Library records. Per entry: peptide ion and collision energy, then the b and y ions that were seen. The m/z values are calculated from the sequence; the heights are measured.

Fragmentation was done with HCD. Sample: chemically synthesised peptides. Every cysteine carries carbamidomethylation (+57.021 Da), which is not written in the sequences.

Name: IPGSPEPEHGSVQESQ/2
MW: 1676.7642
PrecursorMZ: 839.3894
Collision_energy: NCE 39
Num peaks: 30
147.076 999 y1
211.144 220 b2
234.108 839 y2
268.166 200 b3
355.198 280 b4
363.151 20 y3
436.199 10 y8++
472.727 40 b9++
491.210 90 y4
501.238 90 b10++
544.754 100 b11++
581.293 80 b6
594.288 20 b12++
662.294 20 y12++
734.321 290 y14++
807.388 50 b8
871.390 200 y8
944.447 60 b9
1000.433 10 y9
1001.469 20 b10
1088.501 60 b11
1097.486 210 y10
1187.569 30 b12
1226.528 10 y11
1315.628 20 b13
1323.581 100 y12
1410.613 20 y13
1444.670 10 b14
1467.635 40 y14
1564.687 20 y15

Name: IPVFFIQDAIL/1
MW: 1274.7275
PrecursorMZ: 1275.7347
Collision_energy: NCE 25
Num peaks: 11
211.144 30 b2
245.186 20 y2
457.281 60 b4
604.349 500 b5
717.433 330 b6
845.492 240 b7
960.519 350 b8
966.529 40 y8
1031.556 999 b9
1144.640 829 b10
1162.651 60 y10

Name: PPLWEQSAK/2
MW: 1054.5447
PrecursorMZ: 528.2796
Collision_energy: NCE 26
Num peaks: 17
147.113 170 y1
195.113 40 b2
218.150 60 y2
305.182 40 y3
308.197 60 b3
431.227 30 y7++
433.241 70 y4
479.753 999 y8++
494.276 30 b4
562.283 100 y5
623.319 80 b5
748.362 280 y6
751.377 50 b6
838.409 60 b7
861.446 220 y7
909.446 150 b8
958.499 619 y8

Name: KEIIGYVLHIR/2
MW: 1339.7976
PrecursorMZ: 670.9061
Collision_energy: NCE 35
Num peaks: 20
175.119 220 y1
258.145 160 b2
288.203 80 y2
371.229 290 b3
425.262 100 y3
429.253 40 y7++
484.313 80 b4
485.795 30 y8++
538.346 150 y4
541.334 20 b5
637.414 140 y5
704.398 20 b6
800.478 160 y6
803.466 10 b7
857.499 999 y7
916.550 10 b8
970.583 639 y8
1053.609 10 b9
1083.667 410 y9
1212.710 230 y10

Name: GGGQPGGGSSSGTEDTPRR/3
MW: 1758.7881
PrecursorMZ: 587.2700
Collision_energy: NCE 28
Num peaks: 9
115.050 10 b2
172.072 40 b3
300.130 100 b4
529.320 30 y4
596.781 10 y11++
625.292 20 y12++
653.803 40 y13++
682.313 90 y14++
730.840 999 y15++

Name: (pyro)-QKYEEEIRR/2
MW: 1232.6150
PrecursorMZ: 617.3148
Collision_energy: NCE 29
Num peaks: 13
175.119 999 y1
240.134 490 b2
351.698 200 y5++
403.198 250 b3
416.220 100 y6++
444.304 340 y3
497.751 380 y7++
532.240 280 b4
573.347 320 y4
661.283 190 b5
702.389 320 y5
790.325 120 b6
1059.510 549 b8

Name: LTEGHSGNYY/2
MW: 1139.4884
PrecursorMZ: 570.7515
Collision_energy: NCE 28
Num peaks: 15
182.081 999 y1
215.139 390 b2
345.145 340 y2
398.683 80 b8++
480.215 150 b9++
514.209 30 y9++
538.262 70 b5
603.241 30 y5
625.294 60 b6
682.315 50 b7
740.300 70 y6
796.358 859 b8
926.364 619 y8
959.422 879 b9
1027.412 390 y9